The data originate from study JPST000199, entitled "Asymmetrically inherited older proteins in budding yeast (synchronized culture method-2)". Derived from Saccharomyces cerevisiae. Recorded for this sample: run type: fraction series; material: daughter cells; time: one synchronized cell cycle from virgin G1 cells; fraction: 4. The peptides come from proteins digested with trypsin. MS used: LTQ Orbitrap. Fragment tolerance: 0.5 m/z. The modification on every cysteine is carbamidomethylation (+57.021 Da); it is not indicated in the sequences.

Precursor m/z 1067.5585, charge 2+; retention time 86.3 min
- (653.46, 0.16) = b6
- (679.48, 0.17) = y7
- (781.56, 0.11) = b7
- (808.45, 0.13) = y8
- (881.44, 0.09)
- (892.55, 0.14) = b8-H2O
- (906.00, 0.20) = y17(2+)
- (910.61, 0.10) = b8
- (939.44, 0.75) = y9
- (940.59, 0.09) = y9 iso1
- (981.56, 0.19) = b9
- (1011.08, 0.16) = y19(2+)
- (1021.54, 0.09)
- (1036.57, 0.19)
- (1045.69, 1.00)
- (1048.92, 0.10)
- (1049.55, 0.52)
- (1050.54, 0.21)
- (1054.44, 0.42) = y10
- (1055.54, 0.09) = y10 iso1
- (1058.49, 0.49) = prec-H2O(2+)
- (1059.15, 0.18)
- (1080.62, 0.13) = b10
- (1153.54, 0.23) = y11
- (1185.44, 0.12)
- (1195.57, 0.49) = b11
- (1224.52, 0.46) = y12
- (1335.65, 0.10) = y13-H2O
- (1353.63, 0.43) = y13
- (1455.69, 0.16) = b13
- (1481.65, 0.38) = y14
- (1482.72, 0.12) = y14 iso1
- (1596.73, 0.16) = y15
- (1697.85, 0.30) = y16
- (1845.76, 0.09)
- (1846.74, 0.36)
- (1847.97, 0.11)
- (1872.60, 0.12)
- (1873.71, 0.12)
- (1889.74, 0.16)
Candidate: IPIITDKEAVDMEFGTGAVK (99%)
Modifications: none
Molecular formula: C95H156N22O31S
Calculated mass: 2133.1028 Da
Mass error: -0.1 ppm
Intensity explained: 64%
Bonds covered: 12 of 19
From protein: Valine--tRNA ligase, mitochondrial (VAS1, P07806)
Species: Saccharomyces cerevisiae
Measured neutral mass: 2133.102 Da